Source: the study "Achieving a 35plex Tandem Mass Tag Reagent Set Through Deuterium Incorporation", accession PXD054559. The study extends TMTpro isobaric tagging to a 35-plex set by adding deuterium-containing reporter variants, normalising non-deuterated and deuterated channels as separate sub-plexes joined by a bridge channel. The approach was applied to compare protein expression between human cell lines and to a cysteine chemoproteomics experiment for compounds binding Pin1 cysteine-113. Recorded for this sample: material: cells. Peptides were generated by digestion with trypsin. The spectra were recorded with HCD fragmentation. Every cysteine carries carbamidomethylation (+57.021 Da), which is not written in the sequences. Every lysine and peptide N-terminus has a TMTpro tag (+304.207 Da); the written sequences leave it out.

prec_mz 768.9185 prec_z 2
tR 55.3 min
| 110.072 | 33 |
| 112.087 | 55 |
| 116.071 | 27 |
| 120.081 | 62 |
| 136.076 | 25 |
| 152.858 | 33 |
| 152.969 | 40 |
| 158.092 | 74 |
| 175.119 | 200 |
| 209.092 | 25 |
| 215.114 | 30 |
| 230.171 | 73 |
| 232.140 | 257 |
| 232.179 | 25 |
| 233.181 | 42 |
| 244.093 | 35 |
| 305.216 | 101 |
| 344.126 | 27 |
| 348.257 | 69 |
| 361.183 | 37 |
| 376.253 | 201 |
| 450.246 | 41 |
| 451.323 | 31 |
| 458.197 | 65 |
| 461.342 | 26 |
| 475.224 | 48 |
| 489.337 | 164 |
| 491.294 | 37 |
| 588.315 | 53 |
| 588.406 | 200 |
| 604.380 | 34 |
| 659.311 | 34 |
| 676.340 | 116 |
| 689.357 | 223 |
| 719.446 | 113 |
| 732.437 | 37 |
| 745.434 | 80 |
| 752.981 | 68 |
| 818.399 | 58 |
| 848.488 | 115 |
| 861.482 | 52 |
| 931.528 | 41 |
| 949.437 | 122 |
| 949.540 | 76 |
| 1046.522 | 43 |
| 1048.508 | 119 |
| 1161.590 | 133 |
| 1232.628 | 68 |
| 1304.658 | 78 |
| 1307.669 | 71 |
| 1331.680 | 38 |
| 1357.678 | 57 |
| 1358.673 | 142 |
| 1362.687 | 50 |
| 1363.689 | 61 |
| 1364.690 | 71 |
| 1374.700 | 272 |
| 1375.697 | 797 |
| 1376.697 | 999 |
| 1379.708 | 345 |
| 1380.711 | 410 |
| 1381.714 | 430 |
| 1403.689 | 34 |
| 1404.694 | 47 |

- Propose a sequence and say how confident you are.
  ALVMETLNEGR
Certainty: 0.90

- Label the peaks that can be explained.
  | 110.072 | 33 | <unknown>
| 112.087 | 55 | <imm(R-NH3)>
| 116.071 | 27 | <unknown>
| 120.081 | 62 | <unknown>
| 136.076 | 25 | <unknown>
| 152.858 | 33 | <unknown>
| 152.969 | 40 | <unknown>
| 158.092 | 74 | <y1-NH3>
| 175.119 | 200 | <y1>
| 209.092 | 25 | <unknown>
| 215.114 | 30 | <y2-NH3>
| 230.171 | 73 | <unknown>
| 232.140 | 257 | <y2>
| 232.179 | 25 | <unknown>
| 233.181 | 42 | <unknown>
| 244.093 | 35 | <unknown>
| 305.216 | 101 | <whole tag>
| 344.126 | 27 | <unknown>
| 348.257 | 69 | <a1>
| 361.183 | 37 | <y3>
| 376.253 | 201 | <b1>
| 450.246 | 41 | <unknown>
| 451.323 | 31 | <unknown>
| 458.197 | 65 | <y4-NH3>
| 461.342 | 26 | <a2>
| 475.224 | 48 | <y4>
| 489.337 | 164 | <b2>
| 491.294 | 37 | <unknown>
| 588.315 | 53 | <y5>
| 588.406 | 200 | <b3>
| 604.380 | 34 | <unknown>
| 659.311 | 34 | <unknown>
| 676.340 | 116 | <unknown>
| 689.357 | 223 | <y6>
| 719.446 | 113 | <b4>
| 732.437 | 37 | <unknown>
| 745.434 | 80 | <unknown>
| 752.981 | 68 | <unknown>
| 818.399 | 58 | <y7>
| 848.488 | 115 | <b5>
| 861.482 | 52 | <unknown>
| 931.528 | 41 | <b6-H2O>
| 949.437 | 122 | <y8>
| 949.540 | 76 | <b6>
| 1046.522 | 43 | <unknown>
| 1048.508 | 119 | <y9>
| 1161.590 | 133 | <y10>
| 1232.628 | 68 | <unknown>
| 1304.658 | 78 | <unknown>
| 1307.669 | 71 | <unknown>
| 1331.680 | 38 | <unknown>
| 1357.678 | 57 | <unknown>
| 1358.673 | 142 | <unknown>
| 1362.687 | 50 | <unknown>
| 1363.689 | 61 | <unknown>
| 1364.690 | 71 | <unknown>
| 1374.700 | 272 | <unknown>
| 1375.697 | 797 | <unknown>
| 1376.697 | 999 | <unknown>
| 1379.708 | 345 | <unknown>
| 1380.711 | 410 | <unknown>
| 1381.714 | 430 | <unknown>
| 1403.689 | 34 | <unknown>
| 1404.694 | 47 | <unknown>

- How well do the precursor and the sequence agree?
  Taking 768.9224 as the calculated m/z, the error equals -5.1 ppm.

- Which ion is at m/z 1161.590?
  The peak at m/z 1161.590 is the ion y10, which here means the last 10 residues (LVMETLNEGR), charge 1+.

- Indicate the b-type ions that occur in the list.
  b1, b2, b3, b4, b5 and b6.

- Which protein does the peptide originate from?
  RUS family member 1 (RUSF1, Q96GQ5), residues 281 to 291.